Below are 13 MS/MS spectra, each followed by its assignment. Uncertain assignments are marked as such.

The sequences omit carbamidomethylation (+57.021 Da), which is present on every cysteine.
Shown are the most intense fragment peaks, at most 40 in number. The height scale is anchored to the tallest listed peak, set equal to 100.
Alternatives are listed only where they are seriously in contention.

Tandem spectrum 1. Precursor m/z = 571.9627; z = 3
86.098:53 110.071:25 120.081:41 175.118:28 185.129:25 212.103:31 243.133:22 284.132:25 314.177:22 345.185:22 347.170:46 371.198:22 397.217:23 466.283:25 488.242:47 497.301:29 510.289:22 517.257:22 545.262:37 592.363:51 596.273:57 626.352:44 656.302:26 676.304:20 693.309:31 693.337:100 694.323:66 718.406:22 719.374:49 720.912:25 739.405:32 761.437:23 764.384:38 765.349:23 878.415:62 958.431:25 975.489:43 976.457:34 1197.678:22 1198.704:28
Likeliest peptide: ALLEAGALPNAPNSYGR
Confidence: 0.90
Not ruled out: -
Elemental formula: C75H120N22O24
Peak identities: imm. L/I at 86.098, y1+ at 175.118, b2+ at 185.129, y6++ at 347.170, y9++ at 488.242, y5+ at 596.273, b7+ at 626.352, y6-NH3+ at 676.304, y6+ at 693.337, y8+ at 878.415, y9-NH3+ at 958.431

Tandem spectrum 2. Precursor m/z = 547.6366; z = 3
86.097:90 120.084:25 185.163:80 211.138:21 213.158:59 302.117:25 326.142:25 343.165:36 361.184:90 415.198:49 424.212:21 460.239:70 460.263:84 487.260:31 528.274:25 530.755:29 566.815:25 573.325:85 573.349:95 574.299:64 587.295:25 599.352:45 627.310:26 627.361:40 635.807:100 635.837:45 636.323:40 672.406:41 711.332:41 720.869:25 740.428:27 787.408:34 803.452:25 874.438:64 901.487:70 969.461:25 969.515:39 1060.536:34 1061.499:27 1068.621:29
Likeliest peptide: VLIDWINDVLVGER
Confidence: 0.90
Not ruled out: -
Elemental formula: C75H121N19O22
Peak identities: imm. L/I at 86.097, a2+ at 185.163, b2+ at 213.158, y3+ at 361.184, internal IDW at 415.198, y5+ at 573.325, b5+ at 627.361, y6+ at 672.406, b6+ at 740.428, y8+ at 901.487, b8+ at 969.515

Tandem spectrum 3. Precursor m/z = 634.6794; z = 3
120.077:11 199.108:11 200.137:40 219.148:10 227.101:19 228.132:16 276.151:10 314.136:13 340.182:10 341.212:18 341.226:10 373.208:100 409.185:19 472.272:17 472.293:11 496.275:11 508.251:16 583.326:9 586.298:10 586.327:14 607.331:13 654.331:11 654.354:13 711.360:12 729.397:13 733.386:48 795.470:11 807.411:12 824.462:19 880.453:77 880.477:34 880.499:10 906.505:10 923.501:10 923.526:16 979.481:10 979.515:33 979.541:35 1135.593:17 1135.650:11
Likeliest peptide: NLISPELGVVFFNVPEK
Confidence: 0.99
Not ruled out: -
Elemental formula: C90H140N20O25
Peak identities: internal PE-CO at 199.108, a2+ at 200.137, internal PE at 227.101, b2+ at 228.132, y2+ at 276.151, internal SPE at 314.136, b3+ at 341.212, y3+ at 373.208, internal FFN at 409.185, y4+ at 472.272, internal PELGV at 496.275, internal VFFN at 508.251, y5+ at 586.327, b6+ at 654.354, y13-NH3++ at 729.397, y6+ at 733.386, b8-NH3+ at 807.411, b8+ at 824.462, y7+ at 880.453, b9-NH3+ at 906.505, b9+ at 923.526, y8+ at 979.515, y10+ at 1135.593

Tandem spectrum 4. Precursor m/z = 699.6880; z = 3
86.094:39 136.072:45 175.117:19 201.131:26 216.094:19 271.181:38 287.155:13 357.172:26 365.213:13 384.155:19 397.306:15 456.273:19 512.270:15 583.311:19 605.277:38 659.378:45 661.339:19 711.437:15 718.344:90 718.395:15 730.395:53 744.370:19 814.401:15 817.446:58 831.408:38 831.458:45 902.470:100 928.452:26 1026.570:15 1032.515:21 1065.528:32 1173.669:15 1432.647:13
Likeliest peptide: [Gln->pyro-Glu]-QDAVHAILAYSQSAEELLR
Confidence: 0.90
Not ruled out: -
Elemental formula: C92H145N25O31
Peak identities: imm. L/I at 86.094, imm. Y at 136.072, y1+ at 175.117, y2-NH3+ at 271.181, b6+ at 605.277, y5+ at 659.378, b7+ at 718.344, y6+ at 730.395, b8-NH3+ at 814.401, y7+ at 817.446, b9+ at 902.470, y8-NH3+ at 928.452, y9+ at 1032.515, b10+ at 1065.528

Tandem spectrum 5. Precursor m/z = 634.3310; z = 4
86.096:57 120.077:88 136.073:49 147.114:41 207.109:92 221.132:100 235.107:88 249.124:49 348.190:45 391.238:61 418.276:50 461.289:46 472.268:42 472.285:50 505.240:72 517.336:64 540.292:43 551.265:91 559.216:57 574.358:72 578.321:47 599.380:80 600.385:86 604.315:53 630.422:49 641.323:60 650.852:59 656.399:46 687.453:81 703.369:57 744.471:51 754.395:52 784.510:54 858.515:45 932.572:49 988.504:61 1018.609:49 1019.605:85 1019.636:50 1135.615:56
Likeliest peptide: AYLFAHAVDFVPSEENNLVGTLK
Confidence: 0.90
Not ruled out: -
Elemental formula: C117H176N28O35
Peak identities: imm. L/I at 86.096, y1+ at 147.114, a2+ at 207.109, b2+ at 235.107, b3+ at 348.190, y4+ at 418.276, y5+ at 517.336, y6+ at 630.422, y12++ at 650.852, b6+ at 703.369, y7+ at 744.471, y8+ at 858.515, b9+ at 988.504

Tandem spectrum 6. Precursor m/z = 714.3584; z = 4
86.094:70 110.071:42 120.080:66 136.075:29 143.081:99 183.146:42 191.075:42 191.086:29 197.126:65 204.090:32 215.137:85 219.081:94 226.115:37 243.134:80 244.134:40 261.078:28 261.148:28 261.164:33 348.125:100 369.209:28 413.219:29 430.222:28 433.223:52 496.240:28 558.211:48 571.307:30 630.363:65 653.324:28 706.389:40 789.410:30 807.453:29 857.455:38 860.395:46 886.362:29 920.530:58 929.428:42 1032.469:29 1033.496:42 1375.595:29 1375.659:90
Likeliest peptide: SMEIVPIGTTHVTLPVFGDHFEWNK
Confidence: 0.60
Not ruled out: -
Peak identities: imm. L/I at 86.094, imm. H at 110.071, imm. F at 120.080, a2+ at 191.086, b2+ at 219.081, y2-NH3+ at 244.134, b3+ at 348.125, y6+ at 860.395, y8+ at 1032.469, y11+ at 1375.659

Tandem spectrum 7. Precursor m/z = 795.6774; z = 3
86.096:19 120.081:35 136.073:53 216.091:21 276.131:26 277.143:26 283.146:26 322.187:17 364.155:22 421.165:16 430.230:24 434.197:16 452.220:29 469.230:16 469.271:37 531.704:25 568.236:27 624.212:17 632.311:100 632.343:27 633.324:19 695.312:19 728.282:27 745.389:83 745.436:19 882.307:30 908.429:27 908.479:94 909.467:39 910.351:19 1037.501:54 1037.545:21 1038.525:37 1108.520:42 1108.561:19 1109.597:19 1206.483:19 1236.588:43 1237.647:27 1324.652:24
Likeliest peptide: FQYECGNYSGAAEYLYFFR
Confidence: 0.99
Not ruled out: -
Elemental formula: C112H145N25O32S
Peak identities: imm. L/I at 86.096, imm. F at 120.081, imm. Y at 136.073, b2+ at 276.131, y2+ at 322.187, internal QYE at 421.165, y3-NH3+ at 452.220, b4+ at 568.236, y4+ at 632.311, b5+ at 728.282, y5+ at 745.389, b7-NH3+ at 882.307, y6+ at 908.479, y7+ at 1037.501, y8+ at 1108.561, y10+ at 1236.588

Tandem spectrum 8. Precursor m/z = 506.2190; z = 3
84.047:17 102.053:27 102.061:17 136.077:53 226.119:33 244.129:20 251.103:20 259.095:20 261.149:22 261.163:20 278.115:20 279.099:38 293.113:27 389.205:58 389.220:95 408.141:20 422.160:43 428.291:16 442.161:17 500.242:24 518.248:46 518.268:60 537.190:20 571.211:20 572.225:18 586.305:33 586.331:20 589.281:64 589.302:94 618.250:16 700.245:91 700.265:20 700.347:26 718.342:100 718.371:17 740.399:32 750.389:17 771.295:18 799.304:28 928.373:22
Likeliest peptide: YDYEEVEAEGANK
Confidence: 0.99
Not ruled out: -
Elemental formula: C65H93N15O27
Peak identities: imm. Y at 136.077, y2-NH3+ at 244.129, a2+ at 251.103, internal EE at 259.095, b2+ at 279.099, internal YE at 293.113, y4+ at 389.220, internal DYE at 408.141, internal YEE at 422.160, b3+ at 442.161, y5-H2O+ at 500.242, y5+ at 518.248, internal DYEE at 537.190, b4+ at 571.211, y6+ at 589.302, b5+ at 700.245, y7+ at 718.342, b6+ at 799.304, b7+ at 928.373

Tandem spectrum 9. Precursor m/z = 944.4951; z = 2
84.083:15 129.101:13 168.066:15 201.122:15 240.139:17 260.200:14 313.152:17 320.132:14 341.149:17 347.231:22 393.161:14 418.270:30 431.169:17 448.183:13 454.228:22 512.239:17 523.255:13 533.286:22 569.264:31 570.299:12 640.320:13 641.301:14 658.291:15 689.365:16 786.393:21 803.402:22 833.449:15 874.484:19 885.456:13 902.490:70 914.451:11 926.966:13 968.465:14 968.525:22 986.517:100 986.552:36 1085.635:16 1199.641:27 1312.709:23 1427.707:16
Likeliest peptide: KQGFDLNVPGGEIDASLK
Confidence: 0.90
Not ruled out: -
Elemental formula: C83H134N22O28
Peak identities: y1-H2O+ at 129.101, internal SL at 201.122, b2-NH3+ at 240.139, y2+ at 260.200, internal PGGE at 341.149, y3+ at 347.231, y4+ at 418.270, internal QGFD at 448.183, y5+ at 533.286, b6+ at 689.365, b7-NH3+ at 786.393, b7+ at 803.402, a8+ at 874.484, b8-NH3+ at 885.456, b8+ at 902.490, y10-H2O+ at 968.525, y10+ at 986.517, y12+ at 1199.641, y13+ at 1312.709

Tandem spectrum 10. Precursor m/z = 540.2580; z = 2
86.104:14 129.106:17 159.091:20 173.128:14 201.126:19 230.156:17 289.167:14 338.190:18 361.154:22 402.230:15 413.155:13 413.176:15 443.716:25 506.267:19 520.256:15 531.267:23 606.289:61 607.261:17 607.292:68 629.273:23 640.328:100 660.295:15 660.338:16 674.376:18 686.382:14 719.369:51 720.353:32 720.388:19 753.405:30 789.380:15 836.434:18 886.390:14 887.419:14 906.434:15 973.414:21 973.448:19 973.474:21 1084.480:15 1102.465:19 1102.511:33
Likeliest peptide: SSWLSTEGGR
Confidence: 0.90
Not ruled out: -
Elemental formula: C45H70N14O17
Peak identities: imm. W at 159.091, y3+ at 289.167, b3+ at 361.154, y6+ at 606.289, y7+ at 719.369

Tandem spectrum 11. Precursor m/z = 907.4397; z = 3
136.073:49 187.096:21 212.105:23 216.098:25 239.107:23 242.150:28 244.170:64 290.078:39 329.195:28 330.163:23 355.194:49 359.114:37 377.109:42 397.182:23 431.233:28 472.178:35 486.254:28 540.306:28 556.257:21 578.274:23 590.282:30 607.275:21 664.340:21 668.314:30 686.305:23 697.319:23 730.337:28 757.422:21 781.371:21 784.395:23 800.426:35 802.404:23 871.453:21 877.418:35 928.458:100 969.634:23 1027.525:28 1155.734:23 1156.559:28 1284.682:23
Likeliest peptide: CESLVDIYSQLQQEVGAAGGELEPK
Confidence: 0.90
Not ruled out: -
Elemental formula: C116H186N30O43S
Peak identities: imm. Y at 136.073, y2+ at 244.170, b2+ at 290.078, internal ESL at 330.163, y3-H2O+ at 355.194, b3+ at 377.109, b4-H2O+ at 472.178, y8+ at 800.426, y9+ at 871.453, y10+ at 928.458, y11+ at 1027.525, y12+ at 1156.559

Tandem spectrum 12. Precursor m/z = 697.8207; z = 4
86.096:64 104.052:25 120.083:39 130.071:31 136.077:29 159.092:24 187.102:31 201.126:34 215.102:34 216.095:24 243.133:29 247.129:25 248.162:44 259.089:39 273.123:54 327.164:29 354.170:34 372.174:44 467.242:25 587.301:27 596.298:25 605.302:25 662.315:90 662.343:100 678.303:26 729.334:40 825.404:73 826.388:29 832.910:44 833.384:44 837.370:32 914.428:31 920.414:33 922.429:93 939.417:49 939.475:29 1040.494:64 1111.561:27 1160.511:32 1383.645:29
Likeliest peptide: EEILENWNMFVGSQATNYGEDLTK
Confidence: 0.90
Not ruled out: -
Elemental formula: C122H182N30O43S
Peak identities: imm. L/I at 86.096, imm. M at 104.052, imm. F at 120.083, imm. Y at 136.077, imm. W at 159.092, internal EI at 243.133, y2+ at 248.162, internal GSQ at 273.123, b3-H2O+ at 354.170, b3+ at 372.174, y5-H2O+ at 587.301, b5-H2O+ at 596.298, y6+ at 662.343, y7+ at 825.404, b7+ at 914.428, y8-NH3+ at 922.429, y9+ at 1040.494, y13+ at 1383.645

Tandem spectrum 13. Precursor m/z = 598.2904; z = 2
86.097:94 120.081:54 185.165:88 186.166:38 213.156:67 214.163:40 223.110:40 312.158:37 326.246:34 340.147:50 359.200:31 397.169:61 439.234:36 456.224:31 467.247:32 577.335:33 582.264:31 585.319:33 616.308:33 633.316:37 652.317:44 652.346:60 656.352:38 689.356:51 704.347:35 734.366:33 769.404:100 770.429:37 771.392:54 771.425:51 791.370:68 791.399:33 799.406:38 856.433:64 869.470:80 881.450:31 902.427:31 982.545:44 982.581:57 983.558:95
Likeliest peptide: [Gln->pyro-Glu]-QDLGFFQETK
Confidence: 0.90
Not ruled out: -
Elemental formula: C55H78N12O18
Peak identities: imm. L/I at 86.097, imm. F at 120.081, a3+ at 312.158, b3+ at 340.147, b4+ at 397.169, y5+ at 652.317, y6+ at 799.406, y7+ at 856.433

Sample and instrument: The analysed material came from Homo sapiens. Digested with trypsin. MS instrument: TripleTOF 5600.